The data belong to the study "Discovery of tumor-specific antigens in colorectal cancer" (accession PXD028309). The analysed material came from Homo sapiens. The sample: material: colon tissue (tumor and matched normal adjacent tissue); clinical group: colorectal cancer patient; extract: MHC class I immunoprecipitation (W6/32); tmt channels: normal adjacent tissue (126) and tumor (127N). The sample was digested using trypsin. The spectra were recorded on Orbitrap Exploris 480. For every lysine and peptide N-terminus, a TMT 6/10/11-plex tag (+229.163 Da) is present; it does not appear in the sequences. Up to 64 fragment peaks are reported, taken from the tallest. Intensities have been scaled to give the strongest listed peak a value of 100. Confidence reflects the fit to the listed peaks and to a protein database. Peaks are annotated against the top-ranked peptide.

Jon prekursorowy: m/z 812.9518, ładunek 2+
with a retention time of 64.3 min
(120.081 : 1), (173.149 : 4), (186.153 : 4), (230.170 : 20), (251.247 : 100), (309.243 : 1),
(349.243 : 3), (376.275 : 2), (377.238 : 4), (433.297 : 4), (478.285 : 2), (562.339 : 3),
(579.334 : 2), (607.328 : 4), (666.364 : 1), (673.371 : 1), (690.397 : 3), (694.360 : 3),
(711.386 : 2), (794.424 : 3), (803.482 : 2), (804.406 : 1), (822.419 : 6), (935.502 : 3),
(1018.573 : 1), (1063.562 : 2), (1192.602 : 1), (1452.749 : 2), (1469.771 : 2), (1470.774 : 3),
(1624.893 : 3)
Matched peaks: 376.275 = y1 +K, 433.297 = y2 +G, 562.339 = y3 +E, 690.397 = y4 +Q, 803.482 = y5 +L, 1018.573 = y7 +SQ, 377.238 = b1 +F, 478.285 = b2 +T, 607.328 = b3 +E, 694.360 = b4 +S, 822.419 = b5 +Q, 935.502 = b6 +L, 1063.562 = b7 +Q, 1192.602 = b8 +E, 673.371 = y4-NH3, 804.406 = b5-H2O, 349.243 = a1, 579.334 = a3, 666.364 = a4, 794.424 = a5, 1624.893 = p, 120.081 = F immonium, 230.170 = whole tag
Proposed peptides:
  FTESQLQEGK, 0.99
Chemical formula: C66[13C]8H119N15[15N]2O23 | Precursor mass error: +1.0 ppm | Source protein: Transgelin (TAGLN, Q01995) | Residues: 163-172 | Specificity: one end was not made by the enzyme | Order not shown by the fragments: none